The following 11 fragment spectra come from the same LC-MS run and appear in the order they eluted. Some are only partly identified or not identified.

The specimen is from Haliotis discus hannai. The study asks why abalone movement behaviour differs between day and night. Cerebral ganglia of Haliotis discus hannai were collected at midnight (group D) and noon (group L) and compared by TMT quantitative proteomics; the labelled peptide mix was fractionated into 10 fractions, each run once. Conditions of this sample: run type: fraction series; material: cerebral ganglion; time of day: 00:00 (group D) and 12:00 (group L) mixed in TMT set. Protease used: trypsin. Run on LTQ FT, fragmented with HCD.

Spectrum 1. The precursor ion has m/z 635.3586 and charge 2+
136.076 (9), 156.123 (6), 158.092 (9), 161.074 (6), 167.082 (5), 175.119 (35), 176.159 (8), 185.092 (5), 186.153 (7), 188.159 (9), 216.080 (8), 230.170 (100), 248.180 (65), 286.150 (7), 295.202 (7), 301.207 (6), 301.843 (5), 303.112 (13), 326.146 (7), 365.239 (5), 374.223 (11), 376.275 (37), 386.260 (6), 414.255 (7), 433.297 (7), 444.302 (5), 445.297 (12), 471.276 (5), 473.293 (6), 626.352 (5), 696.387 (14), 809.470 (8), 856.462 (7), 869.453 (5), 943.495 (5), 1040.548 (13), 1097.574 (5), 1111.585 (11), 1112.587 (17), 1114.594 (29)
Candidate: (tmt)-PSGPAGLTGQR (secure, 99%)
Calculated monoisotopic mass: 1268.7040 Da
Source protein: Type I collagen (A0A3G1ZIU1)
Neutral mass: 1268.703 Da
Peak labels: y1 at 175.12 | y9 at 856.46 | y10 at 943.50 | b2 at 414.26 | b3 at 471.28 | b6 at 696.39 | b7 at 809.47 | y1-NH3 at 158.09 | y2-NH3 at 286.15 | a2 at 386.26 | parent-H2O++ at 626.35 | cleaved tag at 230.17

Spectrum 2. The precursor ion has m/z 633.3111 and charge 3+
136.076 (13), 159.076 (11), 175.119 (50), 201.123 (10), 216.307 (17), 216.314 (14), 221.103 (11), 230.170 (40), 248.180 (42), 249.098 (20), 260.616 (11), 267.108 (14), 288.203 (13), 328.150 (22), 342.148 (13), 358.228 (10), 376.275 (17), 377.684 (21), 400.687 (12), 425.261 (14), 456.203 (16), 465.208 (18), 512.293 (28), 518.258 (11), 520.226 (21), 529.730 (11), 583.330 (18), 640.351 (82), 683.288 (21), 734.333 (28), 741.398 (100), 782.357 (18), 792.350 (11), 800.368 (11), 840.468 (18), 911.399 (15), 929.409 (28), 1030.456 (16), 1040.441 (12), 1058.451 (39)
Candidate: EHDRYVEEVTGASHIR (secure, 99%)
Calculated monoisotopic mass: 1896.9078 Da
Source protein: Hemocyanin type 1 (A0A7R6RYX0)
Neutral mass: 1896.911 Da
Peak labels: y1 at 175.12 | y2 at 288.20 | y3 at 425.26 | y4 at 512.29 | y5 at 583.33 | y6 at 640.35 | y7 at 741.40 | y8 at 840.47 | b2 at 267.11 | b6 at 800.37 | b6++ at 400.69 | b7 at 929.41 | b7++ at 465.21 | b8 at 1058.45 | b8++ at 529.73 | b2-H2O at 249.10 | b4-H2O at 520.23 | b4-H2O++ at 260.62 | b5-H2O at 683.29 | b5-H2O++ at 342.15 | b6-H2O at 782.36 | b7-H2O at 911.40 | b7-H2O++ at 456.20 | b8-H2O at 1040.44 | a8 at 1030.46 | int(TG) at 159.08 | int(VT) at 201.12 | Y immonium at 136.08

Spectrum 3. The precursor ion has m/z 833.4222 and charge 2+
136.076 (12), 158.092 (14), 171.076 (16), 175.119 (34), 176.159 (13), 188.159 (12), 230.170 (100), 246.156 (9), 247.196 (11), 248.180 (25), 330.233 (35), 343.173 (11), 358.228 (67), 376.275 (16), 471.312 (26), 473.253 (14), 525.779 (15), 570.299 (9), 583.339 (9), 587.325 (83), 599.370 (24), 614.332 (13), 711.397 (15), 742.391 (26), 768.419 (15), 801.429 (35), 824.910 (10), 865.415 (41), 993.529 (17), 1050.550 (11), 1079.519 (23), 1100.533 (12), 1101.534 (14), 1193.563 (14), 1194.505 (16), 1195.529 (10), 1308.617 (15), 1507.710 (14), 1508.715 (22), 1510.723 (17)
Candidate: (tmt)-QLQSDYDNLNAR (secure, 99%)
Calculated monoisotopic mass: 1664.8321 Da
Source protein: Paramyosin (A0A286QYA2)
Neutral mass: 1664.830 Da
Peak labels: y1 at 175.12 | y2 at 246.16 | y5 at 587.33 | y7 at 865.42 | y10 at 1195.53 | y11 at 1308.62 | b1 at 358.23 | b2 at 471.31 | b3 at 599.37 | b5 at 801.43 | b7 at 1079.52 | b8 at 1193.56 | y1-NH3 at 158.09 | y3-NH3 at 343.17 | y5-NH3 at 570.30 | a1 at 330.23 | parent-NH3++ at 824.91 | Y immonium at 136.08 | cleaved tag at 230.17

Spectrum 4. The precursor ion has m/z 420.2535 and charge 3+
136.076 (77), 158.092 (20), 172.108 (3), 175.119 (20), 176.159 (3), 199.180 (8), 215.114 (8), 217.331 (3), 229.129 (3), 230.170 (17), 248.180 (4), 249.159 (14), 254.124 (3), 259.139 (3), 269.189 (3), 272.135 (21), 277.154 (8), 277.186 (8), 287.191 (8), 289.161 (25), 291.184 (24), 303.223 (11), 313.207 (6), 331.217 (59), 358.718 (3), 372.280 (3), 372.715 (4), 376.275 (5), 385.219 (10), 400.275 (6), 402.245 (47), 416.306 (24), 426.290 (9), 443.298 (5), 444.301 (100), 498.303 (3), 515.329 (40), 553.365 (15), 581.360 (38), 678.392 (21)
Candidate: (tmt)-TIHYLIGGR (secure, 99%)
Calculated monoisotopic mass: 1257.7396 Da
Source protein: Hemocyanin type 1 (A0A7R6RYX0)
Neutral mass: 1257.739 Da
Peak labels: y1 at 175.12 | y3 at 289.16 | y4 at 402.25 | y5 at 515.33 | y6 at 678.39 | b1 at 331.22 | b2 at 444.30 | b3 at 581.36 | b3++ at 291.18 | b4++ at 372.72 | y1-NH3 at 158.09 | y2-NH3 at 215.11 | y3-NH3 at 272.14 | y4-NH3 at 385.22 | y5-NH3 at 498.30 | b2-H2O at 426.29 | a1 at 303.22 | a2 at 416.31 | a3 at 553.37 | int(YL-CO) at 249.16 | int(YL) at 277.15 | Y immonium at 136.08 | cleaved tag at 230.17

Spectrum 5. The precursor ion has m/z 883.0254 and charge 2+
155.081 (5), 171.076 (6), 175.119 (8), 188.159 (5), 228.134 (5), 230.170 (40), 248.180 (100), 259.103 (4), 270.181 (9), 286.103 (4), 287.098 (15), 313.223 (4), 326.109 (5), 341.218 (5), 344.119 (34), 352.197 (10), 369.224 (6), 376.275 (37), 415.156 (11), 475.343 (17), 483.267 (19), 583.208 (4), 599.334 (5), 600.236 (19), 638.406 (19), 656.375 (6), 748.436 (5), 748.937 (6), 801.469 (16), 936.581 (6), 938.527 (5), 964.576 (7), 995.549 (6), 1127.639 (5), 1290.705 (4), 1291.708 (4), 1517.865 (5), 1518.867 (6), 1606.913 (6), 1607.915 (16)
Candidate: (tmt)-LGVALSGHYYVK(tmt) (secure, 99%)
Calculated monoisotopic mass: 1764.0340 Da
Source protein: Hemocyanin type 1 (A0A7R6RYX0)
Neutral mass: 1764.036 Da
Peak labels: y1 at 376.28 | y2 at 475.34 | y3 at 638.41 | y4 at 801.47 | y5 at 938.53 | y6 at 995.55 | b8 at 964.58 | b9 at 1127.64 | b10 at 1290.71 | a8 at 936.58 | int(GVA) at 228.13 | int(GVAL) at 341.22 | cleaved tag at 230.17 | b10 isotope at 1291.71

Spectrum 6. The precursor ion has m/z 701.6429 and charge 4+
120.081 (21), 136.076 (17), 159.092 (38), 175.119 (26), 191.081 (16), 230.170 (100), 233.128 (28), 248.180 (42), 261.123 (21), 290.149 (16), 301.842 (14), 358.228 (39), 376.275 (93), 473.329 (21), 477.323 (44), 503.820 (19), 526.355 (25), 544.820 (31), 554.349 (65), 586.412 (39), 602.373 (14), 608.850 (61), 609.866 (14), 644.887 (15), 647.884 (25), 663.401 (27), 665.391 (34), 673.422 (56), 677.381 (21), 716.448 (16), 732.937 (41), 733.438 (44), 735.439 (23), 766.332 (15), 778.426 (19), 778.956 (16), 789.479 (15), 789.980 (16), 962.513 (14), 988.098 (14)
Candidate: (tmt)-ALK(tmt)NHGSQIGIPYWDWTK(tmt) at M+2 (favoured, 80%) / (tmt)-ALK(tmt)N(deam)HGSQIGIPYWDWTK(tmt) at M+1 (outside chance, 5%)
Source protein: Hemocyanin type 1 (A0A7R6RYX0)
Neutral mass: 2802.542 Da (M+2 peak)
Peak labels under the best match: y1 at 376.28 | y2 at 477.32 | y3 at 663.40 | y4 at 778.43 | b8++ at 647.88 | b10++ at 732.94 | b11++ at 789.48 | Y immonium at 136.08 | W immonium at 159.09 | cleaved tag at 230.17 | b10++ isotope at 733.44 | b11++ isotope at 789.98

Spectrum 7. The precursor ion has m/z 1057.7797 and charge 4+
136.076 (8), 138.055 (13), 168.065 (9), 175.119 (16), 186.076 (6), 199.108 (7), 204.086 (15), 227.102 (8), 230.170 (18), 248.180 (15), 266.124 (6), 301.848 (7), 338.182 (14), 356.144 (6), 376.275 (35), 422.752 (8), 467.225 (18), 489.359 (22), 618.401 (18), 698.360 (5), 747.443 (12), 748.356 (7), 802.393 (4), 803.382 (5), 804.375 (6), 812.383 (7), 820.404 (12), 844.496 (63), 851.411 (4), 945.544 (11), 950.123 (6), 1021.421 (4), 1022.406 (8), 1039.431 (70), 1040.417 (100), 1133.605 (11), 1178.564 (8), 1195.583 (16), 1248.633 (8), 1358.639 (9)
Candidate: (tmt)-QHSRPVDLFDYHQLGYSYDSLNLN(deam)GMTPEELK(tmt) at M+2 (probable, 85%)
Calculated monoisotopic mass: 4225.0832 Da
Source protein: Hemocyanin type 1 (A0A7R6RYX0)
Neutral mass: 4227.090 Da (M+2 peak)
Peak labels: y1 at 376.28 | y2 at 489.36 | y3 at 618.40 | y4 at 747.44 | y5 at 844.50 | y5++ at 422.75 | y6 at 945.54 | y8 at 1133.61 | y9 at 1248.63 | int(PEE) at 356.14 | Y immonium at 136.08 | cleaved tag at 230.17

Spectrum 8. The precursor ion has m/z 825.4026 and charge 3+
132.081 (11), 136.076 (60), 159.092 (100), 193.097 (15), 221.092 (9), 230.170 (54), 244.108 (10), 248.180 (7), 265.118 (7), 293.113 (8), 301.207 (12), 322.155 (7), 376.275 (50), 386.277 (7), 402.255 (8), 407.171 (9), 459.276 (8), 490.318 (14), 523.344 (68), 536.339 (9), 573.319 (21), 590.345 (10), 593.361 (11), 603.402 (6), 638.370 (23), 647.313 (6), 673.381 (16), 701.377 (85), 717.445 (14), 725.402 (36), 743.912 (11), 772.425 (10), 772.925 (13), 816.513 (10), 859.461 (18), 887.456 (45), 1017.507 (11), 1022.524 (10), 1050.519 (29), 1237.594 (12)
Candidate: (tmt)-ATGNQWYWGYEYSDFK(tmt) at M+1 (secure, 99%)
Calculated monoisotopic mass: 2472.1792 Da
Neutral mass: 2473.186 Da (M+1 peak)
Peak labels: y1 at 376.28 | y2 at 523.34 | y3 at 638.37 | y4 at 725.40 | y6 at 1017.51 | y8 at 1237.59 | b1 at 301.21 | b2 at 402.26 | b3 at 459.28 | b4 at 573.32 | b5 at 701.38 | b6 at 887.46 | b7 at 1050.52 | a5 at 673.38 | a6 at 859.46 | a7 at 1022.52 | int(GY-CO) at 193.10 | int(GY) at 221.09 | int(WG) at 244.11 | int(YE-CO) at 265.12 | int(YE) at 293.11 | int(YWG) at 407.17 | Y immonium at 136.08 | W immonium at 159.09 | cleaved tag at 230.17

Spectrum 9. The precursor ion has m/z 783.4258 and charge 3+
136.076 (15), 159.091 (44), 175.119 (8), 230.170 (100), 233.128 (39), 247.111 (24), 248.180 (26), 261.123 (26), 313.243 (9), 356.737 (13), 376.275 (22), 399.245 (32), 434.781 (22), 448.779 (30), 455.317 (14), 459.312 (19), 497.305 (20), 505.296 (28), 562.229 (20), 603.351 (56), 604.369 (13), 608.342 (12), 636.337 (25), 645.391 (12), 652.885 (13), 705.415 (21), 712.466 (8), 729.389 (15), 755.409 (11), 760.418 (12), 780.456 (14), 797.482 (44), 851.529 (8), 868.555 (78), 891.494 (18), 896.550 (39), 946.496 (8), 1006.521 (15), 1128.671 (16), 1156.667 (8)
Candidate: (tmt)-RGSPIGVPYWDWTK(tmt)PM (secure, 99%)
Calculated monoisotopic mass: 2347.2553 Da
Source protein: Hemocyanin type 1 (A0A7R6RYX0)
Neutral mass: 2347.256 Da
Peak labels: y2 at 247.11 | y3 at 604.37 | y4 at 705.42 | y5 at 891.49 | y6 at 1006.52 | b6 at 797.48 | b6++ at 399.25 | b7 at 896.55 | b7++ at 448.78 | b8++ at 497.31 | b9 at 1156.67 | b11++ at 729.39 | b6-NH3 at 780.46 | a7 at 868.56 | a9 at 1128.67 | int(PYWD) at 562.23 | int(WTK(tmt)) at 645.39 | int(DWTK(tmt)) at 760.42 | Y immonium at 136.08 | W immonium at 159.09 | cleaved tag at 230.17

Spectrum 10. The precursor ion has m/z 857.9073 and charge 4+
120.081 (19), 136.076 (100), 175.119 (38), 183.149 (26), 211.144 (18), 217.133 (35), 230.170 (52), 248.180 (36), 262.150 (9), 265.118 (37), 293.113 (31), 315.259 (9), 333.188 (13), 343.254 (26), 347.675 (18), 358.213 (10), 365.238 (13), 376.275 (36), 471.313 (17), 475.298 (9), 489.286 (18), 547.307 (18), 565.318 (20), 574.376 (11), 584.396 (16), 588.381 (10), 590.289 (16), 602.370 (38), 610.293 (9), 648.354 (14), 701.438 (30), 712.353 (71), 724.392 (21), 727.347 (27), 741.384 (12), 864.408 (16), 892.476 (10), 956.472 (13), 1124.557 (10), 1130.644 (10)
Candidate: (tmt)-YEYSMSNLDYTAYDPIFFLHHSNVDR at M+2 (uncertain, 60%)
Neutral mass: 3427.600 Da (M+2 peak)
Peak labels: y1 at 175.12 | y5 at 590.29 | y6 at 727.35 | y7 at 864.41 | y9 at 1124.56 | y12++ at 741.38 | a1 at 365.24 | int(PIF) at 358.21 | F immonium at 120.08 | Y immonium at 136.08 | cleaved tag at 230.17

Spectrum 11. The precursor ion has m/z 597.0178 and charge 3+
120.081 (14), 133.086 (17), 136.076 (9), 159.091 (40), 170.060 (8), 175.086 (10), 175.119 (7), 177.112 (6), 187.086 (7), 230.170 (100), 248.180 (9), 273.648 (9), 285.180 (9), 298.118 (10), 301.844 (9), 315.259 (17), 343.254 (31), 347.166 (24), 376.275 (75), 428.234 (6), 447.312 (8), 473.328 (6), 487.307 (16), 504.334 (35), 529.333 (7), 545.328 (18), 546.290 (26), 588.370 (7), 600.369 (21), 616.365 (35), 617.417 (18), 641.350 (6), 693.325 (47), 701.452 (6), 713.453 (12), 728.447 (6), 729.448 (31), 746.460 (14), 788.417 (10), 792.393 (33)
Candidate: (tmt)-IW(ox)AIWQELQK(tmt) (favoured, 70%)
Neutral mass: 1788.032 Da
Peak labels: y1 at 376.28 | y2 at 504.33 | y3 at 617.42 | y4 at 746.46 | b1 at 343.25 | b2 at 545.33 | b3 at 616.37 | b4 at 729.45 | y2-NH3 at 487.31 | y4-H2O at 728.45 | a1 at 315.26 | a3 at 588.37 | a4 at 701.45 | W immonium at 159.09 | cleaved tag at 230.17